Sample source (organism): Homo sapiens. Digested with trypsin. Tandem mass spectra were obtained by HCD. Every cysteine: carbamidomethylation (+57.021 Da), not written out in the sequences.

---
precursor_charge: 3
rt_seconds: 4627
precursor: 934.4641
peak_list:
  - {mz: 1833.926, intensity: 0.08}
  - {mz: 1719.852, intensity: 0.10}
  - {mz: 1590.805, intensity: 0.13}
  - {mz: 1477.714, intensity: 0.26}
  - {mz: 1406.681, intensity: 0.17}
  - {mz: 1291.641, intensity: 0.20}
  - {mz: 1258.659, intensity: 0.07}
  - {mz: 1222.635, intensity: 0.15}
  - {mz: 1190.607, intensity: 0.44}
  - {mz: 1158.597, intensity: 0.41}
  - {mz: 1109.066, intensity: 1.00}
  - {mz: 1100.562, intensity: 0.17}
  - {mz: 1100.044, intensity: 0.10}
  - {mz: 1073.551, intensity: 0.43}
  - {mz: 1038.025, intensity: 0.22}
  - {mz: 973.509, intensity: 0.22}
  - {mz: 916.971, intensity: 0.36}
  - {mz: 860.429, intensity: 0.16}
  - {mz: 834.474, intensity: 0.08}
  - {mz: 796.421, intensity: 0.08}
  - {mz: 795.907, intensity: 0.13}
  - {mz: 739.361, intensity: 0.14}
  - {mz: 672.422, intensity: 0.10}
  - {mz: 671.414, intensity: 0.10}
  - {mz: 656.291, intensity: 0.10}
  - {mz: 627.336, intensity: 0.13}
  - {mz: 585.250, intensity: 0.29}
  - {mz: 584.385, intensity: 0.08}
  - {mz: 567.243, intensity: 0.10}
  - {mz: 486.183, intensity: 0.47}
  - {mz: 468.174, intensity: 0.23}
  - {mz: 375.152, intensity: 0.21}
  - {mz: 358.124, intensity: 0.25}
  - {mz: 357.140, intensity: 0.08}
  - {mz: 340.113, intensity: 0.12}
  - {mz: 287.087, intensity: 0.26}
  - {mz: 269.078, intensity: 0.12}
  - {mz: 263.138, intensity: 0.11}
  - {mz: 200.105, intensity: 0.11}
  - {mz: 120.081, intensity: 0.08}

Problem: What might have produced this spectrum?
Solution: (+42.01)-EDAQVAAEILEIADTPSGDKTSLETR, probability 99%

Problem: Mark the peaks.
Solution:
- y7, 834.474
- y11, 1190.607
- y12, 1291.641
- y13, 1406.681
- y14, 1477.714
- y14 2+, 739.361
- y15, 1590.805
- y15 2+, 795.907
- y16, 1719.852
- y16 2+, 860.429
- y17 2+, 916.971
- y18 2+, 973.509
- y19 2+, 1038.025
- y20 2+, 1073.551
- y21 2+, 1109.066
- y22 2+, 1158.597
- y23 2+, 1222.635
- b2, 287.087
- b3, 358.124
- b4, 486.183
- b5, 585.250
- b6, 656.291
- y21-NH3 2+, 1100.562
- b2-H2O, 269.078
- b3-H2O, 340.113
- b4-H2O, 468.174
- b5-H2O, 567.243
- internal AQ, 200.105
- internal PSGD, 357.140

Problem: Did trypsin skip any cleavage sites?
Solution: 1 skipped, after K20.

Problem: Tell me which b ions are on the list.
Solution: b2, b3, b4, b5 and b6.

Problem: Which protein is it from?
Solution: Annexin A6 (ANXA6, P08133), residues 521 to 546.

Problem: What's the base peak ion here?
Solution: Peak m/z 1109.066 -> y21 2+: the last 21 residues (AAEILEIADTPSGDKTSLETR), charge 2+.